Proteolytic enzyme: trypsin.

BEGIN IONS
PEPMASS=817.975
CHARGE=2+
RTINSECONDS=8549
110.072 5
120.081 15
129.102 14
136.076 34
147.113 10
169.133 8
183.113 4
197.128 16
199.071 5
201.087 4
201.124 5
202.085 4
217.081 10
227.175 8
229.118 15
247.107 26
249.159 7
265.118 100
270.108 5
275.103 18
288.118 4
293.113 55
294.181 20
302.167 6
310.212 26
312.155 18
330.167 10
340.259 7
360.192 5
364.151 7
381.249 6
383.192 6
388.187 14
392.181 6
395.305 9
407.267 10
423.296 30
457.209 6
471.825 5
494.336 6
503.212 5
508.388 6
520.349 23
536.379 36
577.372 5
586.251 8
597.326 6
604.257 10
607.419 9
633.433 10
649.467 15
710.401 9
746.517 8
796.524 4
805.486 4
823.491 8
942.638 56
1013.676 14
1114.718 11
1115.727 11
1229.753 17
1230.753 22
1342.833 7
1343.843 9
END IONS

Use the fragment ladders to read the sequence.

Precursor m/z = 817.975, charge = 2+, neutral mass = 1633.935 Da.

Reading from the C-terminal end, the y series starts at water plus a proton (19.018):
y1 147.113: +128.095 = K
y2 294.181: +147.068 = F
y3 407.267: +113.086 = L/I
y4 520.349: +113.082 = L/I
y5 633.433: +113.084 = L/I
y6 746.517: +113.084 = L/I
y8 942.638: +196.121 = a gap consistent with P + V
y9 1013.676: +71.038 = A
y10 1114.718: +101.042 = T
y11 1229.753: +115.035 = D
y12 1342.833: +113.080 = L/I
The whole peptide (MH+) lies 292.11 above the last y ion, matching a gap consistent with E + Y

Together the steps give [292.11]LDTA[196.121]LLLLFK, with each open stretch written as its mass. Mass does not tell L from I, so L stands for either.

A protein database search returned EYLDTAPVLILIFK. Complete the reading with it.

Gap 292.11 -> EY (292.106)
Gap 196.121 -> PV (196.121)
The peptide's calculated mass is 1633.933 Da.

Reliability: 99%
Peak annotations: immonium F 120.08, y1-H2O 129.10, immonium Y 136.08, y1 147.11, internal PV-CO 169.13, internal PV 197.13, internal DT-H2O 199.07, internal LD-CO 201.12, internal DT 217.08, internal LI 227.18, internal LD 229.12, a2 265.12, internal DTA-H2O 270.11, b2-H2O 275.10, internal DTA 288.12, b2 293.11, y2 294.18, internal PVL 310.21, internal LDT-H2O 312.16, internal LDT 330.17, internal LIL 340.26, internal APVL 381.25, b3-H2O 388.19, internal YLD 392.18, y3 407.27, y7 2+ 423.30, y8 2+ 471.83, b4-H2O 503.21, y4 520.35, internal PVLIL 536.38, b5-H2O 604.26, y5 633.43, internal PVLILI 649.47, y6 746.52, y8 942.64, y9 1013.68, y10 1114.72, y10 M+1 1115.73, y11 1229.75, y11 M+1 1230.75, y12 1342.83, y12 M+1 1343.84